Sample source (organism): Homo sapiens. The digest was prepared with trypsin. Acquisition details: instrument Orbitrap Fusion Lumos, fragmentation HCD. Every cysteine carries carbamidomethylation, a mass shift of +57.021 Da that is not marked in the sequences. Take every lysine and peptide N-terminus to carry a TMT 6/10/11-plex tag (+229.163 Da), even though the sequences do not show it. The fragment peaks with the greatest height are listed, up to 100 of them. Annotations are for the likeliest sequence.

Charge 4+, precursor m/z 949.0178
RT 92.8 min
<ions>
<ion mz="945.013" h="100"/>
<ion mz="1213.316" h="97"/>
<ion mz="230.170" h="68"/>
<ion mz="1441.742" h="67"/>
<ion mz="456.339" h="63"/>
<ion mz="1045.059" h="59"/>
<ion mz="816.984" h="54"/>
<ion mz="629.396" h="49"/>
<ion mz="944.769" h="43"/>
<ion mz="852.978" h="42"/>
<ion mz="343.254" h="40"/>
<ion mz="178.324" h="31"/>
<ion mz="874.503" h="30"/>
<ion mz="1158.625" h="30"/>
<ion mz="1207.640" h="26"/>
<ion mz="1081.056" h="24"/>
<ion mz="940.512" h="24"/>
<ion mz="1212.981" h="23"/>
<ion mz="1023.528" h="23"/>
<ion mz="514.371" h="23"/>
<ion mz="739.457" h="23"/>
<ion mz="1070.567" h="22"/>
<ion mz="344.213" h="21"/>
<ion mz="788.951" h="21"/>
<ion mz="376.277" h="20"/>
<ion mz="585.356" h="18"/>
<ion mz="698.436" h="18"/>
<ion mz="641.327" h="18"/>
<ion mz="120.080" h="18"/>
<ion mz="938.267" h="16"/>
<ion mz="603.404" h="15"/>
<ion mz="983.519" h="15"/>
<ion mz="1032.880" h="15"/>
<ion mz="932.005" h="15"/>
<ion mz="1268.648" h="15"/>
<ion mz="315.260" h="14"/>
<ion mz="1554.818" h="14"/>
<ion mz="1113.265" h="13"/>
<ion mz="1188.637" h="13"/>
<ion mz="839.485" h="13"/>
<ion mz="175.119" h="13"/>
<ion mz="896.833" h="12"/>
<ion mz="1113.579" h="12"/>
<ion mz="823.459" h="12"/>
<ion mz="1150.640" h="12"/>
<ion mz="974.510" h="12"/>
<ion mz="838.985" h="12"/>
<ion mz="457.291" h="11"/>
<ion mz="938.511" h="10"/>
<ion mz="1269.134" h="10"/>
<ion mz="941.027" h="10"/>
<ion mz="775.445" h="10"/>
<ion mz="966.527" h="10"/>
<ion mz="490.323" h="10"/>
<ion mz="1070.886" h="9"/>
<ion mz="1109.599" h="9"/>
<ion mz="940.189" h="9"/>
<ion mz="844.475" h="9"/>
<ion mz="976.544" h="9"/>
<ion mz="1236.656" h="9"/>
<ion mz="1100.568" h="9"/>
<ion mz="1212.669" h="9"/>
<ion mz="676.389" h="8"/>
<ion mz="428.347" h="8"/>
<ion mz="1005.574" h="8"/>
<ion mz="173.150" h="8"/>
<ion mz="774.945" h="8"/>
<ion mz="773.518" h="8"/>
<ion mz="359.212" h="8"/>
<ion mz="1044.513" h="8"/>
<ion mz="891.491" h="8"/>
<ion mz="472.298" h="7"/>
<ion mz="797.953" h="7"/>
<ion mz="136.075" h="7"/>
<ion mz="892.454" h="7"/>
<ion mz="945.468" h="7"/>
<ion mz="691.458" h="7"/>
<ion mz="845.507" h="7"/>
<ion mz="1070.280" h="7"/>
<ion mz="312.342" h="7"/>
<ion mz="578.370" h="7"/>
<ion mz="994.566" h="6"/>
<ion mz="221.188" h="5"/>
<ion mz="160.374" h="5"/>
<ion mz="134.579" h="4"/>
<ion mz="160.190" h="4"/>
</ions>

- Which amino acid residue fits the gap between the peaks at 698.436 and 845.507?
  The step is 147.071; phenylalanine (F) has residue mass 147.068 and matches it.

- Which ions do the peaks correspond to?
  376.277 (y1); 490.323 (y2); 603.404 (y3); 773.518 (y5); 629.396 (y9++); 816.984 (y12++); 874.503 (y13++); 932.005 (y14++); 1045.059 (y16++); 896.833 (y19+++); 983.519 (y21+++); 1150.640 (y25+++); 344.213 (b1); 457.291 (b2); 585.356 (b3); 698.436 (b4); 845.507 (b5); 976.544 (b6); 788.951 (b9++); 852.978 (b10++); 1023.528 (b13++); 1081.056 (b14++); 1268.648 (b17++); 1100.568 (y17-NH3++); 844.475 (b10-NH3++); 944.769 (prec-NH3++++); 120.080 (immonium F); 230.170 (cleaved tag); 945.013 (prec-NH3++++ M+1)

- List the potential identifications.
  {"NLQLFMENKQPEDDLFDRLNTGILNK": "near certain"}

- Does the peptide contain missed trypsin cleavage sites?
  2 (after K9 and R18).